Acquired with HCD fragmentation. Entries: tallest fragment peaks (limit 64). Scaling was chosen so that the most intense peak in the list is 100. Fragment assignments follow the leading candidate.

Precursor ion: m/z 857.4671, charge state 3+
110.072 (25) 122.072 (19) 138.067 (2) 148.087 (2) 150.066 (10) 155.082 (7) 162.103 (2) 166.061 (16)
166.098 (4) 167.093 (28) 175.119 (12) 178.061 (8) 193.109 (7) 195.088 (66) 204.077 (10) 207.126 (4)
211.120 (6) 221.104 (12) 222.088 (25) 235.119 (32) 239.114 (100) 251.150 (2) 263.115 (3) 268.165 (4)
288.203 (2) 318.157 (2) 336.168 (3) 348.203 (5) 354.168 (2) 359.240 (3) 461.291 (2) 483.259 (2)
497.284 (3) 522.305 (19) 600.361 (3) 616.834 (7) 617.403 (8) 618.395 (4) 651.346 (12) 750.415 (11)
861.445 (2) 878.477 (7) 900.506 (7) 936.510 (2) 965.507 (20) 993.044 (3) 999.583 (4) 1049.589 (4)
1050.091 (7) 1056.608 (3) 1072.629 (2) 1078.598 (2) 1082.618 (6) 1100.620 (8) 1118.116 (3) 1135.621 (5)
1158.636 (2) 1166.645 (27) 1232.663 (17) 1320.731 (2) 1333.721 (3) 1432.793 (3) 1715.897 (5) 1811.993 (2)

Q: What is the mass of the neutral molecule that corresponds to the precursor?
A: 2569.379 Da, from (m/z − 1.00728) × 3.

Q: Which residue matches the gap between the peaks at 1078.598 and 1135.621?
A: The gap equals 57.023 and corresponds to glycine (G), which has a residue mass of 57.021.

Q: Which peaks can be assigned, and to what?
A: 110.072: Imm-H, 155.082: PG internal, 175.119: y1, 207.126: HP-CO internal, 211.120: a2, 221.104: b2-H2O, 235.119: HP internal, 239.114: b2, 251.150: HL internal, 268.165: PGL internal, 288.203: y2, 318.157: b3-H2O, 336.168: b3, 348.203: PHL internal, 359.240: y3, 461.291: PHLL internal, 483.259: y8++, 522.305: y4, 616.834: y11++, 651.346: y5, 750.415: y6, 861.445: y7-NH3, 878.477: y7, 936.510: y17++, 965.507: y8, 993.044: y18++, 1049.589: y19++, 1050.091: y19++ 13C, 1078.598: y9, 1118.116: y20++, 1135.621: y10, 1166.645: y21++, 1232.663: y11, 1320.731: b12-H2O, 1333.721: y12, 1432.793: y13, 1715.897: y16

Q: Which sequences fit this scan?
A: THPHLLRPGEVTPGLSQVEYALR
Probability correct: 0.99

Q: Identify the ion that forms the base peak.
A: At m/z 239.114: b2, corresponding to the first 2 residues (TH), charge 1+.

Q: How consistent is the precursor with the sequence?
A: The mass error is +1.2 ppm, as the calculated m/z is 857.4661.

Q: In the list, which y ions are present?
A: y1, y2, y3, y4, y5, y6, y7, y8, y9, y10, y11, y12, y13, y16, y17, y18, y19, y20 and y21.

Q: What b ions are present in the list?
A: b2 and b3.